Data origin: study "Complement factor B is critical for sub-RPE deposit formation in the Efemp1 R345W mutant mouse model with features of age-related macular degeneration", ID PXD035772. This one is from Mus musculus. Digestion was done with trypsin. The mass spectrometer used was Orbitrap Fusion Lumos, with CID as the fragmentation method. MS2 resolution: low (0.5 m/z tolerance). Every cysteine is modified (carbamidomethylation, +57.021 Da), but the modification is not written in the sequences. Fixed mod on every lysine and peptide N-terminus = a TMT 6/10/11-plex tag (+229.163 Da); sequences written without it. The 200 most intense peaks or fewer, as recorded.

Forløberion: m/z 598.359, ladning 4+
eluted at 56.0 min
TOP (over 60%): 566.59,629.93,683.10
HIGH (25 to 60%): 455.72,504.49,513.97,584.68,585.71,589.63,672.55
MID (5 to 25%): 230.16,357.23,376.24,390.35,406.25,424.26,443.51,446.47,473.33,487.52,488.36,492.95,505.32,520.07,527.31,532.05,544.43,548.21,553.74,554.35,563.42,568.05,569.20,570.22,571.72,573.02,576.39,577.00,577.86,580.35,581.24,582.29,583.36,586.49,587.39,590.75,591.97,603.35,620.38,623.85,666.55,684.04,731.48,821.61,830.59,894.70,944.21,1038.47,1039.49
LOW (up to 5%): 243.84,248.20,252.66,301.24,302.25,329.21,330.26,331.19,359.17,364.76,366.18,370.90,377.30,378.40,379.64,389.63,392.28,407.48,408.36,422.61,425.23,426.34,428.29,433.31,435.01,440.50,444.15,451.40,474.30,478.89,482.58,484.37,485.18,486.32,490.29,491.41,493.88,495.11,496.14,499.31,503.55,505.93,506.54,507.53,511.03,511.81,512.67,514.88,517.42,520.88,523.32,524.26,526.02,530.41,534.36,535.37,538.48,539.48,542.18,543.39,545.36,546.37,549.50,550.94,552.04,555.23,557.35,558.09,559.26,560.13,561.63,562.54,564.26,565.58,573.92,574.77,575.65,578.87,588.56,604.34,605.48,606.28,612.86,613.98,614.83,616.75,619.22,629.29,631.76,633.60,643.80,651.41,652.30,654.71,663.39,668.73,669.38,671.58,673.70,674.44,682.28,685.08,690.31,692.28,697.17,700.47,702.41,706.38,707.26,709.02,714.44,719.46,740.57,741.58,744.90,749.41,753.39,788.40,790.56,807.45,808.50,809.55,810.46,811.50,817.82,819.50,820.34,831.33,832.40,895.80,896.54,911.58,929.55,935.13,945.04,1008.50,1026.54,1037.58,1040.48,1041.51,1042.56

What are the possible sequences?
ATGQSHKPVPPTQVQK
Certainty: almost certain
Other possibilities: -

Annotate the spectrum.
376.24 y1, 504.49 y2, 731.48 y4, 929.55 y6, 513.97 y7^2, 301.24 b1, 683.10 b9^2, 455.72 b9^3, 830.59 b12^2, 894.70 b13^2, 629.93 b14^3, 672.55 b15^3, 570.22 b4-NH3, 554.35 y8-H2O^2 or b12^3, 377.30 y1+i, 505.32 y2+i

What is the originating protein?
Calcium-dependent secretion activator 1 (Cadps, Q80TJ1), residues 620 to 635.

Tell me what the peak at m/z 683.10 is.
That's b9^2 at m/z 683.10, in other words the first 9 residues (ATGQSHKPV), charge 2+.

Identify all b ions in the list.
b1, b9, b12, b13, b14 and b15.